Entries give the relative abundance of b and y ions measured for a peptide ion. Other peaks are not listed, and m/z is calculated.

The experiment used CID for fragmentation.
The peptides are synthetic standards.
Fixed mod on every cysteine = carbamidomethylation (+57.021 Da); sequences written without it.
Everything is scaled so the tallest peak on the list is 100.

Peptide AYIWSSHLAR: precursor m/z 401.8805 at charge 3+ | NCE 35
175.119; 1 y1
235.108; 25 b2
292.169; 2 y5^2+
335.685; 6 y6^2+
348.192; 7 b3
428.725; 54 y7^2+
485.267; 100 y8^2+
566.799; 5 y9^2+
583.331; 4 y5
670.363; 2 y6

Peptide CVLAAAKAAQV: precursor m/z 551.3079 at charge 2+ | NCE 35
246.145; 11 y2
260.106; 38 b2
317.182; 3 y3
365.216; 4 y8^2+
373.190; 47 b3
388.219; 6 y4
421.758; 3 y9^2+
428.739; 5 b9^2+
444.228; 33 b4
471.293; 3 y10^2+
492.768; 100 b10^2+
515.265; 37 b5
516.314; 36 y5
586.302; 37 b6
587.351; 55 y6
658.388; 63 y7
714.397; 10 b7
729.425; 73 y8
785.434; 10 b8
842.509; 88 y9
856.471; 51 b9
984.530; 7 b10

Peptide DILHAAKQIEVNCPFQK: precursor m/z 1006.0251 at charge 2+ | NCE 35
342.202; 7 b3
422.240; 3 y3
479.261; 24 b4
519.293; 66 y4
550.298; 52 b5
621.336; 55 b6
666.867; 7 b12^2+
679.323; 28 y5
731.380; 7 y12^2+
746.882; 14 b13^2+
749.430; 24 b7
766.898; 10 y13^2+
793.366; 66 y6
795.409; 7 b14^2+
835.428; 66 y14^2+
868.943; 14 b15^2+
877.489; 38 b8
892.435; 100 y7
932.972; 31 b16^2+
948.512; 66 y16^2+
990.573; 52 b9
1021.477; 45 y8
1119.616; 41 b10
1134.561; 52 y9
1218.684; 62 b11
1262.620; 66 y10
1332.727; 34 b12
1390.715; 41 y11
1461.752; 52 y12
1492.758; 41 b13
1532.789; 45 y13
1736.879; 10 b15

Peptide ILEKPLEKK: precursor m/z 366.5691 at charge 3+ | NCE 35
227.175; 16 b2
275.208; 3 y2
371.745; 5 y6^2+
436.266; 91 y7^2+
484.313; 7 b4
492.808; 100 y8^2+
614.387; 5 y5

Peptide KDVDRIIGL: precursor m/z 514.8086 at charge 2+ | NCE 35
189.123; 5 y2
244.129; 6 b2
286.200; 9 y5^2+
302.207; 5 y3
307.666; 2 b5^2+
343.198; 4 b3
364.208; 5 b6^2+
393.248; 2 y7^2+
415.292; 2 y4
420.751; 70 b7^2+
449.261; 17 b8^2+
450.761; 2 y8^2+
458.225; 40 b4
571.393; 26 y5
614.326; 5 b5
686.420; 18 y6
727.410; 14 b6
785.488; 51 y7
840.494; 9 b7
897.515; 4 b8
900.515; 100 y8

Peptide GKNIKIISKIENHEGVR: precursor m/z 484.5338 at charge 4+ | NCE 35
175.119; 4 y1
186.124; 11 b2
199.775; 5 y5^3+
271.176; 1 b5^2+
285.520; 2 b8^3+
299.159; 7 y5^2+
300.167; 2 b3
318.498; 7 y8^3+
327.719; 7 b6^2+
328.218; 2 b9^3+
331.209; 24 y3
356.180; 16 y6^2+
361.196; 4 y9^3+
384.261; 9 b7^2+
390.207; 5 y10^3+
413.251; 8 b4
420.702; 4 y7^2+
427.777; 10 b8^2+
460.251; 29 y4
465.597; 29 y12^3+
477.244; 14 y8^2+
491.824; 2 b9^2+
492.628; 7 b13^3+
508.295; 13 y13^3+
535.642; 27 b14^3+
541.346; 20 b5
545.990; 13 y14^3+
548.366; 3 b10^2+
554.649; 3 b15^3+
584.004; 100 y15^3+
584.807; 88 y10^2+
587.672; 4 b16^3+
597.310; 5 y5
612.887; 8 b11^2+
626.702; 1 y16^3+
641.349; 23 y11^2+
654.430; 8 b6
669.909; 3 b12^2+
697.891; 16 y12^2+
711.353; 4 y6
738.438; 9 b13^2+
761.939; 14 y13^2+
767.514; 3 b7
840.396; 5 y7
854.546; 2 b8
953.480; 3 y8

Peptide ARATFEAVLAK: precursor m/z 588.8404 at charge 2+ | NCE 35
218.150; 22 y2
228.146; 4 b2
299.183; 2 b3
331.234; 23 y3
374.193; 15 b7^2+
389.229; 4 y7^2+
400.230; 4 b4
423.727; 23 b8^2+
430.302; 9 y4
439.753; 1 y8^2+
475.271; 2 y9^2+
480.269; 12 b9^2+
501.340; 25 y5
515.788; 5 b10^2+
547.299; 4 b5
553.322; 15 y10^2+
630.382; 3 y6
676.341; 26 b6
747.378; 46 b7
777.451; 5 y7
846.447; 100 b8
878.498; 4 y8
949.535; 14 y9
959.531; 85 b9
1030.568; 71 b10

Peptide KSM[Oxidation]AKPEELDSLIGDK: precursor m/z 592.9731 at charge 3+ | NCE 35
262.140; 4 y2
319.161; 10 y3
374.198; 31 y7^2+
394.702; 3 b7^2+
432.245; 9 y4
434.207; 4 b4
459.223; 3 b8^2+
515.766; 6 b9^2+
545.329; 4 y5
559.782; 4 y10^2+
562.302; 9 b5
573.279; 16 b10^2+
608.309; 12 y11^2+
616.795; 1 b11^2+
632.361; 22 y6
659.354; 3 b6
672.356; 1 y12^2+
673.337; 13 b12^2+
707.875; 3 y13^2+
729.879; 4 b13^2+
747.388; 25 y7
758.390; 25 b14^2+
781.393; 7 y14^2+
788.397; 3 b7
815.903; 24 b15^2+
824.909; 100 y15^2+
860.472; 15 y8
989.515; 7 y9
1215.610; 12 y11